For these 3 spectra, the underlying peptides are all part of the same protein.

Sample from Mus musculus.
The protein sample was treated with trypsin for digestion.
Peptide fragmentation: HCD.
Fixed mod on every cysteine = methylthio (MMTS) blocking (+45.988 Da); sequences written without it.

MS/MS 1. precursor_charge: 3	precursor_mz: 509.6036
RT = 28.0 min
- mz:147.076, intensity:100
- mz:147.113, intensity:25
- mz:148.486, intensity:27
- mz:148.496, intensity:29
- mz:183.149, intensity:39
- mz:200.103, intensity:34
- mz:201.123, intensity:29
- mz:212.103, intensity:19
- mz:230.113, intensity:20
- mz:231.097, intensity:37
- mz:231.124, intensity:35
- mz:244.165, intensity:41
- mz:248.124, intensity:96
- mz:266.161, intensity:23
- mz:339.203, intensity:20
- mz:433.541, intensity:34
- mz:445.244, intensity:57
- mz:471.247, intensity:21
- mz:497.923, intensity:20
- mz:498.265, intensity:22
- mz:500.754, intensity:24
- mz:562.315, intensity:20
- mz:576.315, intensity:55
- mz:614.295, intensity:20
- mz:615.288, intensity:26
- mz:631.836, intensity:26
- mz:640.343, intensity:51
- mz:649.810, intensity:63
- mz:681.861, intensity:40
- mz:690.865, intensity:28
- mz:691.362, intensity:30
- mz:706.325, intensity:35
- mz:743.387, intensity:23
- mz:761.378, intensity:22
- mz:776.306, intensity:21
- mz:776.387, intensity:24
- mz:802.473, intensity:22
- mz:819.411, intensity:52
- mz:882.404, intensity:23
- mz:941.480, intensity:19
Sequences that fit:
#1 KHGYEKPTPIQTQ [very strong]
Peaks accounted for: y1 at 147.08 | y2-H2O at 230.11 | y2-NH3 at 231.10 | y2 at 248.12 | b2 at 266.16 | PIQ internal at 339.20 | b8 2+ at 471.25 | b10 2+ at 576.32 | b5 at 615.29 | b11-NH3 2+ at 631.84 | b11 2+ at 640.34 | b12-H2O 2+ at 681.86 | b12 2+ at 690.87 | b12 2+ 13C at 691.36 | b6 at 743.39 | b8 at 941.48

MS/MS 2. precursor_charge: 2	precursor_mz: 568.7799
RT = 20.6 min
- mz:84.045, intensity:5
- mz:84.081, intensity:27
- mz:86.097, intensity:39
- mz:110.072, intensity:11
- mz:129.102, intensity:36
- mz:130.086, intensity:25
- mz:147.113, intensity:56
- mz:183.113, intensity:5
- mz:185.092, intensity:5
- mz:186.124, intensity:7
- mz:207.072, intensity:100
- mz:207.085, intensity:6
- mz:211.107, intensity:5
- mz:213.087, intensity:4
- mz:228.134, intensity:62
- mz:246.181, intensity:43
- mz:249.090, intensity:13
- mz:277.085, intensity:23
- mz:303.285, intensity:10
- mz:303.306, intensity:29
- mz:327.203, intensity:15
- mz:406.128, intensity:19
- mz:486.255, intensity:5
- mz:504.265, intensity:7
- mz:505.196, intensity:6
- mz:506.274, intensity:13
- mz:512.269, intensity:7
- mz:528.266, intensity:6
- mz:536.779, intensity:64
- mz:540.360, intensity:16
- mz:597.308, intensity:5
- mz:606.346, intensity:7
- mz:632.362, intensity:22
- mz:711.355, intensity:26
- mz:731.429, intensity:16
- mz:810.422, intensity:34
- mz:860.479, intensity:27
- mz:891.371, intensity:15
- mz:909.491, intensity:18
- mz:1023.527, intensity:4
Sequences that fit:
#1 M[+15.9949]EEVKEEVK [very strong]
Peaks accounted for: Imm-E-H2O at 84.05 | Imm-K-NH3 at 84.08 | y1-H2O at 129.10 | y1-NH3 at 130.09 | y1 at 147.11 | b2-CH4SO at 213.09 | y2 at 246.18 | a2 at 249.09 | b2 at 277.09 | b3 at 406.13 | y4-H2O at 486.26 | y4 at 504.27 | b4 at 505.20 | prec-CH4SO 2+ at 536.78 | y5 at 632.36 | y6 at 731.43 | y7 at 860.48 | b7 at 891.37

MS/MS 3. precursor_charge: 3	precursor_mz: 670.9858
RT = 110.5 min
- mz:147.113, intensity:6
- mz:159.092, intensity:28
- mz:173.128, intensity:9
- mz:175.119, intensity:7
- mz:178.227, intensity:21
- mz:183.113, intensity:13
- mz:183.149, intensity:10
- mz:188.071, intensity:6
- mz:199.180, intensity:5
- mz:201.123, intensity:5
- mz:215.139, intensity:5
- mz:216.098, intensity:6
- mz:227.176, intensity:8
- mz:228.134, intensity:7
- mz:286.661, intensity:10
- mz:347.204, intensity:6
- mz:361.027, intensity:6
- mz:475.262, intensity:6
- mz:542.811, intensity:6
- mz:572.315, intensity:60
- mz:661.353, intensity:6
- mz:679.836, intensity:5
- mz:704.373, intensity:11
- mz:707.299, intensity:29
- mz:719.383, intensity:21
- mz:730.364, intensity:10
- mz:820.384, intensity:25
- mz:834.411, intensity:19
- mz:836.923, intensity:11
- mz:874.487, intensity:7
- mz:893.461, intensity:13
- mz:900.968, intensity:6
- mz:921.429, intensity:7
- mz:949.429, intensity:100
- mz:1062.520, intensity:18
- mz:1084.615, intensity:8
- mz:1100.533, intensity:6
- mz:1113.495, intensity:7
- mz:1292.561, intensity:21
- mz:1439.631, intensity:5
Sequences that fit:
#1 RYEEELEIN[+0.9840]DFPQTAR [strong]
Peaks accounted for: y1 at 175.12 | y5 2+ at 286.66 | y3 at 347.20 | y4 at 475.26 | y5 at 572.32 | b5 at 707.30 | y6 at 719.38 | b6 at 820.38 | y7 at 834.41 | a7 at 921.43 | b7 at 949.43 | b10 at 1292.56 | b11 at 1439.63

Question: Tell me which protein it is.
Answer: Probable ATP-dependent RNA helicase DDX46 (Ddx46, Q569Z5).

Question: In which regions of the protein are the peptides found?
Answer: MEEVKEEVK (232-240), KHGYEKPTPIQTQ (389-401), RYEEELEINDFPQTAR (932-947).

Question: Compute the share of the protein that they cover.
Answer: Coverage = 38/1032 residues = 4%.